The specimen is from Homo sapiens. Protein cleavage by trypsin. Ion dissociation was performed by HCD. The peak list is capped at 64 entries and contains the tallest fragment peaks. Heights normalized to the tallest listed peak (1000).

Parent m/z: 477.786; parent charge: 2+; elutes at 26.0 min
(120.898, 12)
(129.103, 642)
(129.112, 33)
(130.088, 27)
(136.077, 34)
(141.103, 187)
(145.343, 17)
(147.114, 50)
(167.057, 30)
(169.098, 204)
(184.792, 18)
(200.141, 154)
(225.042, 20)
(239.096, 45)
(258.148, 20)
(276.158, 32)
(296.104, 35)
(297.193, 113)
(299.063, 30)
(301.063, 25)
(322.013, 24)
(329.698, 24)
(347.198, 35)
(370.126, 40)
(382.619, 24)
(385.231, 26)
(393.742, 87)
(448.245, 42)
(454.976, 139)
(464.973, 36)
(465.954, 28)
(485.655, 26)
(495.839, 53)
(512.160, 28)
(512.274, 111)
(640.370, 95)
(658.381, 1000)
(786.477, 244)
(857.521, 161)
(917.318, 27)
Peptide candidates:
1) PAKPLTAEK (99%)
Calculated mass: 953.5546 Da
Backbone bonds with an ion: 7 of 8
Source protein: Stromal membrane-associated protein 1 (SMAP1, Q8IYB5)
Protein positions: 184-192
Order taken from the database: P4-L5
Ions assigned: 129.10: y_1-H2O, 130.09: y_1-NH3, 141.10: a_2, 147.11: y_1, 169.10: b_2, 200.14: int AK, 258.15: y_2-H2O, 276.16: y_2, 297.19: b_3, 329.70: y_6++, 347.20: y_3, 385.23: y_7-NH3++, 393.74: y_7++, 448.25: y_4, 512.27: int PLTAE, 640.37: y_6-H2O, 658.38: y_6, 786.48: y_7, 857.52: y_8